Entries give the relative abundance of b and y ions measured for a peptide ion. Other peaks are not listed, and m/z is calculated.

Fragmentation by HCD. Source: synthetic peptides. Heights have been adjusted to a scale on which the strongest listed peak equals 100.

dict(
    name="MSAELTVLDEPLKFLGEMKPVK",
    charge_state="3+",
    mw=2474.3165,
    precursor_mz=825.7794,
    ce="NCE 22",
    msms={
    147.113: (6.4, "y1"),
    219.080: (32.8, "b2"),
    290.117: (11.5, "b3"),
    343.234: (9.3, "y3"),
    394.720: (2.3, "y7++"),
    419.159: (42.0, "b4"),
    471.329: (2.3, "y4"),
    532.244: (35.7, "b5"),
    588.844: (2.8, "y10++"),
    602.369: (5.0, "y5"),
    633.291: (9.5, "b6"),
    693.913: (8.4, "y12++"),
    731.412: (2.7, "y6"),
    732.360: (12.0, "b7"),
    758.434: (18.4, "y13++"),
    787.910: (11.3, "b14++"),
    788.433: (34.6, "y7"),
    815.947: (43.4, "y14++"),
    844.452: (6.4, "b15++"),
    845.444: (11.1, "b8"),
    872.489: (79.7, "y15++"),
    901.518: (4.8, "y8"),
    922.023: (49.2, "y16++"),
    937.484: (3.1, "b17++"),
    960.471: (5.4, "b9"),
    972.547: (100.0, "y17++"),
    1029.089: (51.6, "y18++"),
    1093.611: (26.9, "y19++"),
    1129.129: (40.9, "y20++"),
    1172.645: (27.3, "y21++"),
    1299.650: (3.5, "b12")
}
)

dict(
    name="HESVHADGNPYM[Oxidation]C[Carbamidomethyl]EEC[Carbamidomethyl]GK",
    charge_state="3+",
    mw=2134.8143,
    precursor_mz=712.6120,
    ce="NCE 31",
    msms={
    267.109: (45.0, "b2"),
    295.638: (42.3, "b5++"),
    364.165: (29.8, "y3"),
    388.670: (45.3, "b7++"),
    417.180: (16.4, "b8++"),
    474.202: (100.0, "b9++"),
    493.208: (28.6, "y4"),
    522.728: (29.9, "b10++"),
    590.268: (50.8, "b5"),
    595.220: (53.3, "y9++"),
    622.250: (18.4, "y5"),
    661.305: (18.3, "b6"),
    782.281: (56.8, "y6"),
    929.316: (36.8, "y7"),
    947.397: (63.2, "b9"),
    1092.380: (19.2, "y8"),
    1189.432: (28.2, "y9")
}
)

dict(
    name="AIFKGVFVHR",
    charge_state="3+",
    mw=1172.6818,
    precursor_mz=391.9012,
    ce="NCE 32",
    msms={
    156.593: (3.9, "y2++"),
    175.119: (76.7, "y1"),
    185.128: (9.4, "b2"),
    312.178: (33.2, "y2"),
    411.246: (22.8, "y3"),
    421.753: (16.4, "y7++"),
    495.288: (4.9, "y8++"),
    558.315: (33.3, "y4"),
    616.382: (11.5, "b6"),
    657.383: (5.7, "y5"),
    714.405: (100.0, "y6"),
    842.500: (9.4, "y7")
}
)

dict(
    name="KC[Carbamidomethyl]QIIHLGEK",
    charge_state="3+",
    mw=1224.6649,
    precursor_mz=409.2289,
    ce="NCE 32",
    msms={
    147.113: (83.1, "y1"),
    209.099: (1.7, "b3++"),
    223.634: (0.5, "y4++"),
    276.155: (11.8, "y2"),
    289.133: (12.2, "b2"),
    292.164: (33.2, "y5++"),
    333.177: (83.0, "y3"),
    348.706: (5.1, "y6++"),
    390.713: (42.9, "b6++"),
    405.248: (1.8, "y7++"),
    417.191: (23.4, "b3"),
    446.261: (100.0, "y4"),
    447.255: (24.6, "b7++"),
    469.277: (1.0, "y8++"),
    475.766: (12.7, "b8++"),
    530.276: (44.3, "b4"),
    540.287: (11.0, "b9++"),
    549.292: (19.9, "y9++"),
    583.320: (82.2, "y5"),
    643.360: (41.3, "b5"),
    696.404: (33.4, "y6"),
    780.419: (14.5, "b6"),
    809.488: (23.3, "y7"),
    937.547: (1.3, "y8")
}
)

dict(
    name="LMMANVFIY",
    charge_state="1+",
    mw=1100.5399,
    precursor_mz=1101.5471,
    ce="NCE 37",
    msms={
    182.081: (1.9, "y1"),
    245.132: (100.0, "b2"),
    295.165: (4.1, "y2"),
    376.172: (29.0, "b3"),
    447.209: (11.9, "b4"),
    561.252: (9.3, "b5"),
    660.321: (16.2, "b6")
}
)

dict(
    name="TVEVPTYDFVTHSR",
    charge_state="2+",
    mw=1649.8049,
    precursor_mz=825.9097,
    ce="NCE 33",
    msms={
    175.119: (4.5, "y1"),
    201.123: (53.3, "b2"),
    262.151: (3.1, "y2"),
    330.166: (63.3, "b3"),
    399.210: (3.6, "y3"),
    429.234: (5.0, "b4"),
    500.258: (7.5, "y4"),
    512.746: (2.5, "y8++"),
    563.270: (3.7, "y9++"),
    599.326: (4.0, "y5"),
    611.796: (33.9, "y10++"),
    661.330: (4.5, "y11++"),
    746.394: (16.1, "y6"),
    861.421: (9.1, "y7"),
    1024.485: (9.0, "y8"),
    1125.532: (8.4, "y9"),
    1222.585: (100.0, "y10"),
    1321.654: (5.3, "y11"),
    1450.696: (7.1, "y12")
}
)

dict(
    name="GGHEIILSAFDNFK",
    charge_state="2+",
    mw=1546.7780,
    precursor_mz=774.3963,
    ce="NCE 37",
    msms={
    147.113: (18.3, "y1"),
    252.109: (72.6, "b3"),
    294.181: (15.5, "y2"),
    381.152: (100.0, "b4"),
    408.224: (22.4, "y3"),
    494.236: (55.0, "b5"),
    523.251: (19.0, "y4"),
    607.320: (19.5, "b6"),
    670.320: (14.5, "y5"),
    720.404: (7.3, "b7"),
    741.357: (10.3, "y6"),
    807.436: (4.6, "b8"),
    828.389: (21.0, "y7"),
    941.473: (22.9, "y8"),
    1054.557: (15.3, "y9"),
    1167.641: (7.8, "y10"),
    1296.683: (4.4, "y11")
}
)

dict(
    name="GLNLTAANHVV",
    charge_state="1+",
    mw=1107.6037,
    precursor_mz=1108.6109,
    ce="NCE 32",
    msms={
    171.113: (6.3, "b2"),
    285.156: (53.0, "b3"),
    354.214: (58.5, "y3"),
    398.240: (15.6, "b4"),
    468.257: (40.4, "y4"),
    499.287: (13.6, "b5"),
    539.294: (23.2, "y5"),
    570.325: (14.1, "b6"),
    610.331: (23.2, "y6"),
    641.362: (25.5, "b7"),
    711.378: (15.3, "y7"),
    755.405: (11.9, "b8"),
    892.464: (100.0, "b9"),
    991.532: (49.7, "b10")
}
)

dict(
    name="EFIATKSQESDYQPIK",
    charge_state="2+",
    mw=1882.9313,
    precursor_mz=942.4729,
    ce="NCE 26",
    msms={
    147.113: (7.1, "y1"),
    277.118: (25.5, "b2"),
    357.250: (100.0, "y3"),
    390.202: (28.0, "b3"),
    461.239: (22.4, "b4"),
    485.308: (5.2, "y4"),
    562.287: (16.8, "b5"),
    648.372: (44.0, "y5"),
    661.833: (9.0, "y11++"),
    690.382: (7.6, "b6"),
    712.357: (19.9, "y12++"),
    747.875: (34.7, "y13++"),
    777.414: (8.6, "b7"),
    804.417: (31.6, "y14++"),
    850.430: (18.2, "y7"),
    877.952: (9.6, "y15++"),
    905.473: (7.7, "b8"),
    979.473: (15.8, "y8"),
    1034.515: (8.8, "b9"),
    1107.532: (15.7, "y9"),
    1194.564: (94.9, "y10"),
    1236.574: (26.9, "b11"),
    1322.659: (40.1, "y11"),
    1423.706: (18.8, "y12"),
    1494.743: (6.7, "y13"),
    1527.696: (17.4, "b13")
}
)

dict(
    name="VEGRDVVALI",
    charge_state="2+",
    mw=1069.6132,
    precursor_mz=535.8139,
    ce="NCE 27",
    msms={
    132.102: (18.2, "y1"),
    229.118: (2.4, "b2"),
    245.186: (22.6, "y2"),
    279.138: (0.2, "b5++"),
    316.223: (2.1, "y3"),
    328.672: (1.8, "b6++"),
    378.206: (6.0, "b7++"),
    413.725: (11.4, "b8++"),
    415.292: (0.4, "y4"),
    442.241: (0.7, "b4"),
    470.267: (2.3, "b9++"),
    557.268: (2.1, "b5"),
    656.336: (8.8, "b6"),
    755.405: (24.2, "b7"),
    826.442: (100.0, "b8"),
    842.509: (4.9, "y8"),
    939.526: (38.6, "b9"),
    971.552: (1.5, "y9")
}
)

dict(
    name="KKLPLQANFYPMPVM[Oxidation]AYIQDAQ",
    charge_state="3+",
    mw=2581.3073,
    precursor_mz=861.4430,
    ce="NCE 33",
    msms={
    129.102: (5.9, "b2++"),
    147.076: (100.0, "y1"),
    218.114: (25.2, "y2"),
    257.197: (2.5, "b2"),
    333.140: (6.8, "y3"),
    370.281: (6.7, "b3"),
    447.282: (1.7, "b8++"),
    461.199: (5.8, "y4"),
    520.816: (3.5, "b9++"),
    574.283: (1.5, "y5"),
    580.418: (1.1, "b5"),
    602.348: (6.6, "b10++"),
    650.874: (3.6, "b11++"),
    716.394: (10.0, "b12++"),
    764.921: (1.7, "b13++"),
    779.514: (2.6, "b7"),
    808.384: (0.9, "y7"),
    814.455: (7.8, "b14++"),
    887.973: (5.1, "b15++"),
    893.557: (2.1, "b8"),
    923.491: (12.7, "b16++"),
    1005.023: (8.7, "b17++"),
    1040.625: (4.5, "b9"),
    1061.565: (3.2, "b18++"),
    1151.540: (1.7, "y10"),
    1203.688: (9.0, "b10"),
    1431.782: (4.3, "b12")
}
)

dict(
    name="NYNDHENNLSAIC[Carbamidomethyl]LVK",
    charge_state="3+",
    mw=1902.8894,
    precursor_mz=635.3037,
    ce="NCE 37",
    msms={
    147.113: (46.0, "y1"),
    246.181: (33.5, "y2"),
    278.114: (12.0, "b2"),
    316.694: (1.6, "y5++"),
    359.265: (21.8, "y3"),
    444.168: (2.3, "b7++"),
    501.189: (5.7, "b8++"),
    519.296: (58.3, "y4"),
    632.380: (36.0, "y5"),
    644.242: (9.1, "b5"),
    699.364: (1.4, "y12++"),
    703.417: (43.7, "y6"),
    773.285: (16.4, "b6"),
    790.449: (100.0, "y7"),
    813.899: (1.9, "y14++"),
    887.328: (19.3, "b7"),
    895.431: (1.4, "y15++"),
    903.533: (8.7, "y8"),
    1001.371: (36.4, "b8"),
    1131.619: (2.6, "y10"),
    1260.662: (4.4, "y11")
}
)

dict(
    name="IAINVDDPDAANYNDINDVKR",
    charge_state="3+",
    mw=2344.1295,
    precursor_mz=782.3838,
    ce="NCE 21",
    msms={
    175.119: (3.0, "y1"),
    185.128: (45.5, "b2"),
    298.213: (17.1, "b3"),
    303.214: (1.0, "y2"),
    372.722: (1.7, "y6++"),
    402.282: (2.5, "y3"),
    412.255: (14.5, "b4"),
    430.235: (1.0, "y7++"),
    487.257: (1.3, "y8++"),
    511.324: (20.5, "b5"),
    517.309: (0.7, "y4"),
    568.788: (1.5, "y9++"),
    625.810: (2.6, "y10++"),
    626.351: (3.5, "b6"),
    631.352: (2.3, "y5"),
    661.328: (4.2, "y11++"),
    696.847: (4.7, "y12++"),
    741.378: (5.9, "b7"),
    754.360: (1.5, "y13++"),
    802.887: (55.1, "y14++"),
    859.463: (1.9, "y7"),
    860.400: (20.2, "y15++"),
    917.914: (100.0, "y16++"),
    953.457: (0.8, "b9"),
    967.448: (35.6, "y17++"),
    973.506: (3.5, "y8"),
    1024.469: (68.8, "y18++"),
    1081.011: (22.7, "y19++"),
    1095.532: (0.9, "b11"),
    1116.530: (6.7, "y20++"),
    1136.569: (1.5, "y9"),
    1209.575: (0.9, "b12"),
    1250.612: (1.5, "y10"),
    1321.650: (0.8, "y11"),
    1392.687: (0.8, "y12"),
    1604.766: (0.8, "y14")
}
)

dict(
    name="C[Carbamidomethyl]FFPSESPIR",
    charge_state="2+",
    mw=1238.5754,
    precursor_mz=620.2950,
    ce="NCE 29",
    msms={
    175.119: (2.4, "y1"),
    308.106: (47.8, "b2"),
    385.256: (2.0, "y3"),
    393.211: (13.0, "y7++"),
    455.175: (23.0, "b3"),
    466.745: (9.7, "y8++"),
    472.288: (8.9, "y4"),
    601.330: (2.0, "y5"),
    688.362: (7.8, "y6"),
    785.415: (100.0, "y7"),
    932.484: (37.0, "y8"),
    1079.552: (2.2, "y9")
}
)